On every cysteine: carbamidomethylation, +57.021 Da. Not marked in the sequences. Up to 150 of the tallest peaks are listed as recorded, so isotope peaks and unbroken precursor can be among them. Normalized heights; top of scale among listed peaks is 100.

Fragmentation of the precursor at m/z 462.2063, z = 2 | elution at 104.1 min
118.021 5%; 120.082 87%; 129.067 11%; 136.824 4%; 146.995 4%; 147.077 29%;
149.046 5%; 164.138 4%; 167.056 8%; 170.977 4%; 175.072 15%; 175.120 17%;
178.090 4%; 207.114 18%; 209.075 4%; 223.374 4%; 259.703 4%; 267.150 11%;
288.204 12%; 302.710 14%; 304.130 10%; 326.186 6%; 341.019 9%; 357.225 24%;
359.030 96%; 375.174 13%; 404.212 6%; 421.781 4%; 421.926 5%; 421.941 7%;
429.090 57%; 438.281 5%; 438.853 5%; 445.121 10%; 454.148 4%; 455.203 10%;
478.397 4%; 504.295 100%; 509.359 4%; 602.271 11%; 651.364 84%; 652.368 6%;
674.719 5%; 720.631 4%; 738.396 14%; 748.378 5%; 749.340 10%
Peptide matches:
- SSFFS(ph)LR [almost certain, 99%]
Elemental formula: C39H59N10O14P | Matched intensity: 57% | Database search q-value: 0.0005 | Protein: Diacylglycerol kinase gamma (DGKG, P49619) | Residues: 778-784 | Protein's organism: Homo sapiens | Order not fixed by the main ion series: none
Fragment ions: 120.082: immonium F | 147.077: a(2) | 175.072: b(2) | 175.120: y(1) | 288.204: y(2) | 304.130: b(3)-H2O | 326.186: y(5)-H3PO4 2+ | 357.225: y(3)-H3PO4 | 375.174: y(5) 2+ | 455.203: y(3) | 504.295: y(4)-H3PO4 | 602.271: y(4) | 651.364: y(5)-H3PO4 | 652.368: y(5)-H3PO4 iso1 | 738.396: y(6)-H3PO4 | 749.340: y(5)

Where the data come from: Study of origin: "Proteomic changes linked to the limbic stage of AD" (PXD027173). The sample was obtained from Homo sapiens. Sample conditions: material: brain tissue, perirhinal cortex; clinical group: Alzheimer's disease (Braak stage III-IV); extract: Fe(III)-IMAC phosphopeptide enrichment. Digestion enzyme: trypsin. The measurements used Q Exactive HF as the mass spectrometer and HCD for fragmentation.